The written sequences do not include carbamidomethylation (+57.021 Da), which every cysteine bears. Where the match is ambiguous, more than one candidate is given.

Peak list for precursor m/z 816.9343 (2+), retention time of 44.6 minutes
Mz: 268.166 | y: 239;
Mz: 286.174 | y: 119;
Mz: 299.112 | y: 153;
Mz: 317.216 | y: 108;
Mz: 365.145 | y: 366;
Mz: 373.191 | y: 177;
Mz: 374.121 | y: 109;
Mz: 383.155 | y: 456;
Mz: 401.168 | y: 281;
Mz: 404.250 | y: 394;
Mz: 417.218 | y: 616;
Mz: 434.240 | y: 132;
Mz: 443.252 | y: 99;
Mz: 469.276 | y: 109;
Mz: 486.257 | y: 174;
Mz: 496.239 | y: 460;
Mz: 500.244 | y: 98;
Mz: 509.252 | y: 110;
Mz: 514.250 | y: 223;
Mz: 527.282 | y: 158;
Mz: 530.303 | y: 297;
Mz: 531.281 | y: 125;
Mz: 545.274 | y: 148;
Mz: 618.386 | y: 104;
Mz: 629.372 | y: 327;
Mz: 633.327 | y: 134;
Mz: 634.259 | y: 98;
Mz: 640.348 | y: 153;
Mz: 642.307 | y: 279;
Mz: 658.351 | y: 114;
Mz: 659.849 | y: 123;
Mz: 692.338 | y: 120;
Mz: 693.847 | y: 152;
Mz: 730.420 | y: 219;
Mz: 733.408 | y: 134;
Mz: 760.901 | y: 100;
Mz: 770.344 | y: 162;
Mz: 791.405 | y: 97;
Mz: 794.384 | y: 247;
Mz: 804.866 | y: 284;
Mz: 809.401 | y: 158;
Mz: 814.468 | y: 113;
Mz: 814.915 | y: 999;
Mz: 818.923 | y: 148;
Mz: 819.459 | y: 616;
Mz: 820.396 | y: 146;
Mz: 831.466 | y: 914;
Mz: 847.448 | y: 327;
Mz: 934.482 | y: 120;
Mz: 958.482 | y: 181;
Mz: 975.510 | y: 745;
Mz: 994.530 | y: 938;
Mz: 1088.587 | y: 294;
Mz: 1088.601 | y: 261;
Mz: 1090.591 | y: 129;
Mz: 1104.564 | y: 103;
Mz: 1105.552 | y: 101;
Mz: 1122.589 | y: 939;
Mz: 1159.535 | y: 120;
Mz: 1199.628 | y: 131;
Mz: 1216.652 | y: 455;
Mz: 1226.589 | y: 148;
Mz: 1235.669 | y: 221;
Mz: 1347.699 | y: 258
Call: ATLMQIQNDTISVAK [99%]
PTMs: none
Mass error: -0.7 ppm
Matched intensity: 28%
Backbone bonds with an ion: 9 of 14
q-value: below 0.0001
Precursor neutral mass: 1631.854 Da
What each peak is: 317.216 y3, 404.250 y4, 618.386 y6, 733.408 y7, 847.448 y8, 975.510 y9, 1088.601 y10, 1216.652 y11, 1347.699 y12, 286.174 b3, 417.218 b4, 545.274 b5, 658.351 b6, 958.482 y9-17, 1199.628 y11-17, 268.166 b3-18, 640.348 b6-18, 373.191 int. LMQ

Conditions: This one is from Arabidopsis thaliana. GS-tagged KNL2 was affinity-purified on IgG magnetic beads from PSB-D cell extracts, separated by SDS-PAGE, and the gel lanes were sliced and digested in-gel with trypsin. Peptides were run on a C18 nanoLC coupled to a maXis plus UHR-QTOF with DDA and CID. Sample conditions: extract: IgG bead affinity purification, in-gel tryptic digest. Protease for the digest: trypsin. The experiment used maXis as its mass spectrometer.